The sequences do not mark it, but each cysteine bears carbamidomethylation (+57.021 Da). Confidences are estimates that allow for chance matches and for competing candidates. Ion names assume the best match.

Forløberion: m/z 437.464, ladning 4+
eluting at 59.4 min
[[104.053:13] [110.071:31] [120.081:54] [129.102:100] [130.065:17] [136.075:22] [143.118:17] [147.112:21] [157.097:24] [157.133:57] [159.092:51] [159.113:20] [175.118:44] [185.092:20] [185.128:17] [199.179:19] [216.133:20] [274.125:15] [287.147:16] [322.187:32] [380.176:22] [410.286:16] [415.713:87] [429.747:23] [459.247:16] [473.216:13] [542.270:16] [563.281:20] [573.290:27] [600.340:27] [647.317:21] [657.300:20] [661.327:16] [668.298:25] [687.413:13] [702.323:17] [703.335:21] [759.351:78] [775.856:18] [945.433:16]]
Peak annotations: 110.071 = immonium H | 120.081 = immonium F | 157.097 = int PS-CO | 159.092 = immonium W | 175.118 = y1 | 185.092 = int PS | 216.133 = int SK | 287.147 = y4^2 | 322.187 = y2 | 380.176 = y6^2 | 459.247 = y3 | 473.216 = y7^2 | 573.290 = y4 | 668.298 = y10^2 | 702.323 = y5 | 703.335 = int PSKFEN | 759.351 = y6 | 775.856 = y12^2 | 945.433 = y7
Sequences that fit:
1) VPSKFENWGENHFR (confidence 99%)
Mods: none | Theoretical neutral mass: 1745.8274 Da | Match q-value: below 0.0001 | Residues the ladder does not order: V1-P2, S3-K4, F5-N7

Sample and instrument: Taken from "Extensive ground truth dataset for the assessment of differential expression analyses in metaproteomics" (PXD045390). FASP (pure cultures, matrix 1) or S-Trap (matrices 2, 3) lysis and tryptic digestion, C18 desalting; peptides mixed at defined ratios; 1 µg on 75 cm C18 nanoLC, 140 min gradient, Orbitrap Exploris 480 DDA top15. Enzyme: trypsin. Instrument = Orbitrap Exploris 480; fragmentation = HCD.